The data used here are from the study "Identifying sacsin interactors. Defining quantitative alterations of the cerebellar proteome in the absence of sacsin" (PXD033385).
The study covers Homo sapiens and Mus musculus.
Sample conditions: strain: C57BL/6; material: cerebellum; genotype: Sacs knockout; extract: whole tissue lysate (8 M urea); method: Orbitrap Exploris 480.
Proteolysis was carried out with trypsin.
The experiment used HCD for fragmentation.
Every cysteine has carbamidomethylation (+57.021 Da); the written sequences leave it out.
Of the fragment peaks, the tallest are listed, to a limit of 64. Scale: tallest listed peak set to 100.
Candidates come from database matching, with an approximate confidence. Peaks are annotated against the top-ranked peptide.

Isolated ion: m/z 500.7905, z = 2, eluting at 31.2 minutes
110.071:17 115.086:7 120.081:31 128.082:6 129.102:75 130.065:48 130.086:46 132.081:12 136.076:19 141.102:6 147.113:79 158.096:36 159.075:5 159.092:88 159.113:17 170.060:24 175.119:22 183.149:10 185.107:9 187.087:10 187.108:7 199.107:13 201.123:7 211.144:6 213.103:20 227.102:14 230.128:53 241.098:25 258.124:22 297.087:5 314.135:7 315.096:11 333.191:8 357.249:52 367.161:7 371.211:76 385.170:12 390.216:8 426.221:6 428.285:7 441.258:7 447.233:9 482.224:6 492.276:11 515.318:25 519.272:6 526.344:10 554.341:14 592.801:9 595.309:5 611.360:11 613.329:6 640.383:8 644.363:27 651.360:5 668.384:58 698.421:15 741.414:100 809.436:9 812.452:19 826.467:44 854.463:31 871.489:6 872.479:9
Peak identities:
| m/z | ion |
|---|---|
| 159.09 | immonium W |
| 147.11 | y1+ |
| 129.10 | y1-H2O+ |
| 668.38 | b7+ |
| 130.09 | y1-NH3+ |
| 826.47 | a8+ |
| 854.46 | b8+ |
| 554.34 | b5+ |
| 492.28 | p-NH3++ |
| 611.36 | b6+ |
| 526.34 | a5+ |
| 447.23 | y4+ |
| 333.19 | y2+ |
| 390.22 | y3+ |
| 441.26 | b4+ |
| 651.36 | b7-NH3+ |
Call: RGNLLGGWK - 90%
Mods: none; Formula: C45H73N15O11; Calculated monoisotopic mass: 999.5614 Da; Precursor error: +5.0 ppm; Precursor neutral mass: 999.566 Da